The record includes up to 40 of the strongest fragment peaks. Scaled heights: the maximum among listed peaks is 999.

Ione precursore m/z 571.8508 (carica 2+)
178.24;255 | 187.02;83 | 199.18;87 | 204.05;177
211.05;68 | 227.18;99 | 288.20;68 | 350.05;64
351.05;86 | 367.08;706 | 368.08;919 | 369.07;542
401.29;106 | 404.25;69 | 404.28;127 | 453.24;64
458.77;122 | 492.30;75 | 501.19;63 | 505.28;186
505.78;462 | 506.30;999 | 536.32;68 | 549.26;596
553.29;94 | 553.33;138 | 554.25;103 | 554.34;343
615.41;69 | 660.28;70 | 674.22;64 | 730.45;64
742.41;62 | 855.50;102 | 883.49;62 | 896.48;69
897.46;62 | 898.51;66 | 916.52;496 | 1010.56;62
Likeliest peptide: ILWDTLLRL
Conf.: 99%
Other candidates: nothing close
Modifications: none
Monoisotopic mass: 1141.6859 Da
Error: +1.0 ppm
Backbone bonds with an ion: 6 of 8
Source protein: Protein O-mannosyl-transferase 2 (POMT2, Q9UKY4)
Protein positions: 679-687
Neutral mass: 1141.687 Da
Ions assigned: a(2) at 199.18, b(2) at 227.18, y(2) at 288.20, y(3) at 401.29, y(7)²⁺ at 458.77, b(8)²⁺ at 506.30, y(5) at 615.41, y(6) at 730.45, b(6) at 742.41, b(7) at 855.50, y(7)-H2O at 898.51, y(7) at 916.52

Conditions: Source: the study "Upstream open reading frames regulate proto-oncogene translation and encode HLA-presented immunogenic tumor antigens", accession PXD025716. The material is from Homo sapiens. Sample conditions: material: CD34-enriched hematopoietic progenitor cells from mobilized blood; clinical group: benign (no hematological malignancy); extract: HLA class I peptides (W6/32 immunoaffinity); method: nano-LC-MS/MS, Orbitrap Fusion Lumos, CID, positive. The analysis was done without digesting the sample with a protease. Which fragmentation method? CID.